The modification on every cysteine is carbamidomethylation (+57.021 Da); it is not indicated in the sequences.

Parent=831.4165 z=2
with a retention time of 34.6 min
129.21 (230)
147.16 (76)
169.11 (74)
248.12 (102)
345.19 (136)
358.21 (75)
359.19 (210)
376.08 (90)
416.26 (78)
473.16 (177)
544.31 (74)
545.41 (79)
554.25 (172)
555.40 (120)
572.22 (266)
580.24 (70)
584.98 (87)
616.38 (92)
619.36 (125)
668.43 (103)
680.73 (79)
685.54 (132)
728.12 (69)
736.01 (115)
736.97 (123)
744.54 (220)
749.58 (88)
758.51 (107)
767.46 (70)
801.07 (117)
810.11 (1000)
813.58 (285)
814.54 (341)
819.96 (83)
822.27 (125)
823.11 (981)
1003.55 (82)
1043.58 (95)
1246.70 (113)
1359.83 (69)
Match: (carb)-MKLNEIRDNEGATK
P(correct): 0.85
Close rivals: another sequence or form (confidence 0.15)
Elemental formula: C67H116N22O25S
Calculated mass: 1660.8203 Da
Mass error: -1.1 ppm
Backbone bonds with an ion: 7 of 13
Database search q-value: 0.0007
Protein: Large ribosomal subunit protein uL15 (rplO, A9W4S1)
Species: Methylorubrum extorquens
Precursor neutral mass: 1660.818 Da
Fragment ions: 129.21 is y1-H2O+, 248.12 is y2+, 358.21 is y4-H2O+, 376.08 is y4+, 416.26 is b3+, 619.36 is y6+, 680.73 is y12++, 744.54 is a6+ or y13++, 758.51 is b13++, 822.27 is prec-H2O++, 1003.55 is y9+, 1043.58 is b8+, 1246.70 is y11+, 1359.83 is y12+

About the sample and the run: Material from Methylorubrum extorquens PA1 was analysed. Conditions of this sample: strain: PA1; material: bacterial cells. The proteins underwent trypsin digestion. Which instrument and fragmentation? Orbitrap Fusion and HCD. Fragments were measured at unit resolution, so match them within 0.5 m/z.